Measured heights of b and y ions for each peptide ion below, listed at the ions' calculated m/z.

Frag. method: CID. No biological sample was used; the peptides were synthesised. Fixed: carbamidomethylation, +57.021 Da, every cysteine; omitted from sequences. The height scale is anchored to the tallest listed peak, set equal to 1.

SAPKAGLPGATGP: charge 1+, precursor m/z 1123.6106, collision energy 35
345.1768(0.003)(y4) 384.2242(0.041)(b4) 402.1983(0.010)(y5) 455.2613(0.036)(b5) 499.2511(0.705)(y6)
512.2827(0.006)(b6) 612.3351(0.065)(y7) 625.3668(0.268)(b7) 669.3566(0.052)(y8) 722.4196(0.037)(b8)
740.3937(0.086)(y9) 779.4410(0.026)(b9) 850.4781(0.581)(b10) 868.4887(0.027)(y10) 951.5258(0.374)(b11)
965.5414(1.000)(y11) 1008.5472(0.362)(b12) 1036.5786(0.017)(y12)

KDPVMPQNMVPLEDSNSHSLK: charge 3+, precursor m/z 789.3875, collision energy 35
244.1292(0.022)(b2) 260.1969(0.009)(y2) 286.1490(0.013)(b5(2+)) 286.1635(0.013)(y5(2+)) 341.1819(0.017)(b3)
343.1850(0.015)(y6(2+)) 347.2289(0.024)(y3) 386.7010(0.028)(y7(2+)) 440.2504(0.046)(b4) 444.2145(0.028)(y8(2+))
455.7262(0.077)(b8(2+)) 484.2878(0.029)(y4) 508.7358(0.018)(y9(2+)) 521.2465(0.147)(b9(2+)) 565.2778(0.025)(y10(2+))
570.7806(0.210)(b10(2+)) 571.2908(0.333)(b5) 571.3198(0.333)(y5) 613.8042(0.941)(y11(2+)) 619.3070(0.025)(b11(2+))
663.3384(0.089)(y12(2+)) 668.3436(0.044)(b6) 675.8491(0.045)(b12(2+)) 685.3628(0.084)(y6) 728.8586(0.045)(y13(2+))
740.3704(0.073)(b13(2+)) 772.3948(0.128)(y7) 796.4022(0.024)(b7) 841.3998(0.023)(b15(2+)) 849.9094(0.024)(y15(2+))
887.4218(0.120)(y8) 898.4213(0.496)(b16(2+)) 898.4358(0.496)(y16(2+)) 910.4451(0.116)(b8) 941.9373(0.019)(b17(2+))
963.9561(0.247)(y17(2+)) 1013.4902(0.057)(y18(2+)) 1016.4644(0.136)(y9) 1041.4856(0.183)(b9) 1053.9828(0.065)(b19(2+))
1062.0166(0.560)(y19(2+)) 1110.5248(0.083)(b20(2+)) 1119.5302(0.207)(y20(2+)) 1129.5483(0.046)(y10) 1140.5540(0.447)(b10)
1226.6012(1.000)(y11) 1325.6696(0.036)(y12) 1350.6908(0.009)(b12) 1456.7101(0.005)(y13) 1479.7334(0.005)(b13)
1570.7529(0.001)(y14) 1594.7604(0.006)(b14) 1795.8353(0.002)(b16) 1795.8644(0.002)(y16)

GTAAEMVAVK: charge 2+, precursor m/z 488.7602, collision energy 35
147.1128(0.219)(y1) 159.0764(0.155)(b2) 230.1135(0.133)(b3) 246.1812(0.242)(y2) 274.1673(0.030)(y5(2+))
301.1506(0.419)(b4) 317.2183(0.410)(y3) 338.6885(0.050)(y6(2+)) 374.2071(0.110)(y7(2+)) 409.7257(0.491)(y8(2+))
416.2867(0.277)(y4) 430.1932(0.200)(b5) 460.2495(0.107)(y9(2+)) 547.3272(0.533)(y5) 561.2337(0.255)(b6)
660.3021(0.443)(b7) 676.3698(0.916)(y6) 731.3392(0.327)(b8) 747.4069(0.805)(y7) 818.4440(1.000)(y8)
830.4077(0.590)(b9)

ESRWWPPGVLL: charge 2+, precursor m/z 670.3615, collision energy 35
217.0819(0.010)(b2) 245.1860(0.152)(y2) 344.2544(0.008)(y3) 373.1745(0.025)(b5(2+)) 373.1830(0.025)(b3)
401.2758(0.005)(y4) 470.2272(0.051)(b7(2+)) 498.3286(0.103)(y5) 559.2623(0.044)(b4) 562.3242(0.035)(y9(2+))
595.3813(1.000)(y6) 745.3416(0.812)(b5) 781.4607(0.043)(y7) 842.3944(0.096)(b6) 939.4471(0.012)(b7)
967.5400(0.017)(y8) 996.4686(0.022)(b8) 1095.5370(0.328)(b9) 1123.6411(0.010)(y9) 1208.6211(0.012)(b10)
1210.6731(0.006)(y10)

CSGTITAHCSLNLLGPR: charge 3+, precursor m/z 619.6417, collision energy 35
175.1190(0.008)(y1) 221.6423(0.015)(y4(2+)) 248.0699(0.083)(b2) 272.1717(0.101)(y2) 278.1843(0.059)(y5(2+))
305.0914(0.034)(b3) 329.1932(0.257)(y3) 335.2057(0.037)(y6(2+)) 406.1391(0.138)(b4) 414.6871(0.090)(b8(2+))
435.2638(0.102)(y8(2+)) 442.2773(0.294)(y4) 515.2791(0.095)(y9(2+)) 519.2231(0.137)(b5) 538.2184(0.074)(b10(2+))
555.3613(0.528)(y5) 583.8086(0.395)(y10(2+)) 594.7604(0.234)(b11(2+)) 651.7819(0.095)(b12(2+)) 669.4042(0.267)(y6)
669.8510(0.499)(y12(2+)) 691.3079(0.056)(b7) 708.3239(0.187)(b13(2+)) 726.3930(0.601)(y13(2+)) 764.8660(0.169)(b14(2+))
776.9169(0.356)(y14(2+)) 782.4883(0.124)(y7) 793.3767(0.102)(b15(2+)) 805.4276(1.000)(y15(2+)) 848.9436(0.410)(y16(2+))
869.5203(0.127)(y8) 988.3975(0.011)(b9) 1029.5510(0.170)(y9) 1075.4296(0.012)(b10) 1166.6099(0.005)(y10)
1188.5135(0.010)(b11) 1237.6470(0.006)(y11) 1338.6947(0.007)(y12)

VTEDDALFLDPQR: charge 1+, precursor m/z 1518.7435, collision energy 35
515.2573(0.035)(y4) 628.3413(0.020)(y5) 744.3410(0.014)(b7) 775.4097(0.040)(y6) 888.4938(0.046)(y7)
891.4094(0.037)(b8) 959.5309(1.000)(y8) 1074.5579(0.529)(y9) 1119.5204(0.018)(b10) 1189.5848(0.164)(y10)
1344.6318(0.014)(b12)

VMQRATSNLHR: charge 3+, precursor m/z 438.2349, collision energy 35
175.1190(0.064)(y1) 213.1346(0.027)(y3(2+)) 231.1162(0.091)(b2) 258.1416(0.012)(b4(2+)) 270.1561(0.049)(y4(2+))
312.1779(0.111)(y2) 313.6721(0.070)(y5(2+)) 344.1840(0.054)(b6(2+)) 359.1747(0.025)(b3) 364.1959(0.030)(y6(2+))
399.7145(0.089)(y7(2+)) 425.2619(0.141)(y3) 477.7650(0.131)(y8(2+)) 501.2635(0.045)(b9(2+)) 515.2759(0.066)(b4)
539.3049(0.133)(y4) 541.7943(1.000)(y9(2+)) 569.7929(0.048)(b10(2+)) 586.3130(0.017)(b5) 607.3146(0.674)(y10(2+))
626.3369(0.089)(y5) 687.3607(0.032)(b6) 727.3846(0.004)(y6) 774.3927(0.021)(b7) 798.4217(0.011)(y7)
888.4356(0.014)(b8) 1001.5197(0.003)(b9)

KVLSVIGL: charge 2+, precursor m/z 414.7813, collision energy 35
132.1019(0.079)(y1) 189.1234(0.492)(y2) 228.1707(0.046)(b2) 264.1812(0.001)(b5(2+)) 302.2074(0.365)(y3)
320.7232(0.019)(b6(2+)) 341.2547(0.386)(b3) 349.2340(0.102)(b7(2+)) 401.2758(0.060)(y4) 428.2867(0.048)(b4)
488.3079(0.406)(y5) 527.3552(0.462)(b5) 601.3920(0.094)(y6) 640.4392(1.000)(b6) 697.4607(0.311)(b7)
700.4603(0.006)(y7)

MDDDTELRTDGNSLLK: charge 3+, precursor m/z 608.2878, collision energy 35
187.1441(0.003)(y3(2+)) 247.0747(0.048)(b2) 260.1969(0.007)(y2) 287.6816(0.001)(y5(2+)) 316.1923(0.004)(y6(2+))
362.1017(0.019)(b3) 373.2809(0.011)(y3) 424.2296(0.010)(y8(2+)) 460.3130(0.016)(y4) 477.1286(0.056)(b4)
488.7057(0.020)(b8(2+)) 502.2802(0.056)(y9(2+)) 539.2295(0.011)(b9(2+)) 558.8222(0.153)(y10(2+)) 574.3559(0.024)(y5)
578.1763(0.032)(b5) 596.7430(0.128)(b10(2+)) 623.3435(0.033)(y11(2+)) 625.2537(0.009)(b11(2+)) 631.3774(0.039)(y6)
673.8674(0.173)(y12(2+)) 682.2751(0.014)(b12(2+)) 707.2189(0.038)(b6) 725.7912(0.057)(b13(2+)) 731.3808(0.131)(y13(2+))
746.4043(0.042)(y7) 782.3332(0.065)(b14(2+)) 788.8943(0.769)(y14(2+)) 820.3029(0.024)(b7) 838.8752(0.040)(b15(2+))
846.4078(1.000)(y15(2+)) 847.4520(0.259)(y8) 976.4041(0.002)(b8) 1003.5531(0.006)(y9) 1077.4517(0.001)(b9)
1116.6372(0.001)(y10)

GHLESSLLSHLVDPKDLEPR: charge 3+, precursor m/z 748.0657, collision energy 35
219.1108(0.009)(b4(2+)) 272.1717(0.243)(y2) 306.1428(0.007)(b6(2+)) 308.1717(0.119)(b3) 315.1663(0.007)(y5(2+))
379.2138(0.031)(y6(2+)) 401.2143(0.039)(y3) 419.2269(0.021)(b8(2+)) 427.7402(0.319)(y7(2+)) 437.2143(0.071)(b4)
485.2536(0.031)(y8(2+)) 514.2984(0.204)(y4) 524.2463(0.054)(b5) 531.2723(0.103)(b10(2+)) 587.8144(0.161)(b11(2+))
591.3299(0.105)(y10(2+)) 611.2784(0.077)(b6) 629.3253(0.102)(y5) 637.3486(0.091)(b12(2+)) 659.8593(0.117)(y11(2+))
694.8621(0.427)(b13(2+)) 703.3754(0.178)(y12(2+)) 724.3624(0.172)(b7) 757.4203(0.031)(y6) 759.9174(0.048)(y13(2+))
807.4359(0.034)(b15(2+)) 816.4594(0.079)(y14(2+)) 837.4465(0.095)(b8) 854.4730(0.533)(y7) 859.9754(0.096)(y15(2+))
864.9494(0.156)(b16(2+)) 903.4915(0.400)(y16(2+)) 921.4915(0.028)(b17(2+)) 924.4785(0.057)(b9) 968.0128(0.692)(y17(2+))
969.5000(0.295)(y8) 986.0128(0.725)(b18(2+)) 1024.5548(1.000)(y18(2+)) 1034.5391(0.051)(b19(2+)) 1061.5375(0.025)(b10)
1068.5684(0.121)(y9) 1093.0842(0.029)(y19(2+)) 1174.6215(0.012)(b11) 1181.6525(0.035)(y10) 1273.6899(0.059)(b12)
1318.7114(0.022)(y11) 1388.7168(0.203)(b13) 1405.7434(0.006)(y12)

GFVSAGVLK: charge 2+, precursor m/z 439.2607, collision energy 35
147.1128(0.020)(y1) 205.0972(0.485)(b2) 244.1656(0.001)(y5(2+)) 260.1969(0.092)(y2) 287.6816(0.001)(y6(2+))
304.1656(0.339)(b3) 337.2158(0.194)(y7(2+)) 359.2653(0.017)(y3) 391.1976(0.103)(b4) 410.7500(0.020)(y8(2+))
416.2867(0.147)(y4) 462.2347(0.062)(b5) 487.3239(0.174)(y5) 519.2562(0.011)(b6) 574.3559(1.000)(y6)
618.3246(0.051)(b7) 673.4243(0.958)(y7) 731.4086(0.059)(b8)

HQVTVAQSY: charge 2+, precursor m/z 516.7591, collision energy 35
182.0812(0.436)(y1) 266.1248(0.013)(b2) 269.1132(0.674)(y2) 283.1583(0.018)(b5(2+)) 318.6768(0.033)(b6(2+))
365.1932(0.062)(b3) 382.7061(0.103)(b7(2+)) 397.1718(0.194)(y3) 426.2221(1.000)(b8(2+)) 466.2408(0.119)(b4)
468.2089(0.325)(y4) 565.3093(0.407)(b5) 567.2773(0.062)(y5) 636.3464(0.236)(b6) 668.3250(0.090)(y6)
764.4050(0.981)(b7) 767.3934(0.005)(y7) 851.4370(0.401)(b8) 895.4520(0.001)(y8)